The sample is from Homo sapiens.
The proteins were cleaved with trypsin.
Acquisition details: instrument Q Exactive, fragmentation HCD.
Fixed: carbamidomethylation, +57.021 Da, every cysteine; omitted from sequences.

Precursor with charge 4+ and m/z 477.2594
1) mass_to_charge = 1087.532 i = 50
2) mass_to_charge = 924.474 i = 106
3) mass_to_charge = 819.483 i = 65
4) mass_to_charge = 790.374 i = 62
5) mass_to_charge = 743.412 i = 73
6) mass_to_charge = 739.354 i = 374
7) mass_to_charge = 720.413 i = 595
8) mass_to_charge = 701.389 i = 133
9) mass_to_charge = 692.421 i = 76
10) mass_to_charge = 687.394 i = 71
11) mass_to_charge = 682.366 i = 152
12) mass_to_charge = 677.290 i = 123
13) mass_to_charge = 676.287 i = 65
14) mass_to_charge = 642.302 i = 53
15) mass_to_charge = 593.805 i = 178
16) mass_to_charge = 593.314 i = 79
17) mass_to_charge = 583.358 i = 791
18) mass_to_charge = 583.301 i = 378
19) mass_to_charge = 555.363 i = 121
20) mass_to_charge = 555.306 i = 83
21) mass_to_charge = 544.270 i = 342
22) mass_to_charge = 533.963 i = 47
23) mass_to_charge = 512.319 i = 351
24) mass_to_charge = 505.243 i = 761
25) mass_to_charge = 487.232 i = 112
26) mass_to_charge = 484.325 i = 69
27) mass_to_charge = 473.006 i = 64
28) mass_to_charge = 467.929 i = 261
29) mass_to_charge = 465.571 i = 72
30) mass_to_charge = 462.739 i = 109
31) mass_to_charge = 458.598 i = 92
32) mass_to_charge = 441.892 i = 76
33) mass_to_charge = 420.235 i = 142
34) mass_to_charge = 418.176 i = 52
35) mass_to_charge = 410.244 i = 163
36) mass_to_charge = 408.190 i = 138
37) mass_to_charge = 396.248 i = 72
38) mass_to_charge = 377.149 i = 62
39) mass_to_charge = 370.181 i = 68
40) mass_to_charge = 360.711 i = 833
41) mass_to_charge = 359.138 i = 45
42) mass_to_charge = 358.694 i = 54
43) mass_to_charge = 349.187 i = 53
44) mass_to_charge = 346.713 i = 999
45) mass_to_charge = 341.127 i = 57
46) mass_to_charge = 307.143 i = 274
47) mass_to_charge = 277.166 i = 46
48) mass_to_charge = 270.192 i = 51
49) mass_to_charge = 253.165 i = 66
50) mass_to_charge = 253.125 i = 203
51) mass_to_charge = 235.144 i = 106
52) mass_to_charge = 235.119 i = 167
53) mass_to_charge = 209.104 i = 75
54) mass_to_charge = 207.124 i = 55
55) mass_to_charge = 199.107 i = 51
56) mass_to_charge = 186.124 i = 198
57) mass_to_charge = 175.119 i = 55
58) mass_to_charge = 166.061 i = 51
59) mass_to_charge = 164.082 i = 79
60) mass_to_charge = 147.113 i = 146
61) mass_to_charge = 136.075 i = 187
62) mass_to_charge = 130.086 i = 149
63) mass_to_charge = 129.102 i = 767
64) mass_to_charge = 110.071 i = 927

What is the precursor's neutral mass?
The neutral mass is 1905.008 Da, from (m/z − 1.00728) × 4.

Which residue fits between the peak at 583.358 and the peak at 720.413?
That is a gap of 137.055, so it matches histidine (H) (residue mass 137.059).

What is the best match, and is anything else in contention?
1. LRIEAHVYGKPHPTCK [high]

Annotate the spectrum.
147.113 (y1); 307.143 (y2); 408.190 (y3); 505.243 (y4); 253.125 (y4 2+); 642.302 (y5); 739.354 (y6); 370.181 (y6 2+); 924.474 (y8); 462.739 (y8 2+); 1087.532 (y9); 544.270 (y9 2+); 593.805 (y10 2+); 441.892 (y11 3+); 465.571 (y12 3+); 270.192 (b2); 512.319 (b4); 583.358 (b5); 720.413 (b6); 360.711 (b6 2+); 819.483 (b7); 410.244 (b7 2+); 701.389 (b12 2+); 467.929 (b12 3+); 533.963 (b14 3+); 129.102 (y1-H2O); 130.086 (y1-NH3); 487.232 (y4-H2O); 253.165 (b2-NH3); 484.325 (a4); 555.363 (a5); 692.421 (a6); 473.006 (precursor-NH3 4+); 186.124 (GK internal); 199.107 (PT internal); 207.124 (PH-CO internal); 209.104 (AH internal); 235.119 (PH internal); 341.127 (PTC-H2O internal); 349.187 (YGK internal); 359.138 (PTC internal); 420.235 (GKPH internal); 110.071 (imm H); 136.075 (imm Y)

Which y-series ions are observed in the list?
y1, y2, y3, y4, y5, y6, y8, y9, y10, y11 and y12.

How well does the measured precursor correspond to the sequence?
The deviation from the calculated m/z of 477.2584 is +2.2 ppm.

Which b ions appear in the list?
b2, b4, b5, b6, b7, b12 and b14.

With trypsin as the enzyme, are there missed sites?
Yes, 1: after R2.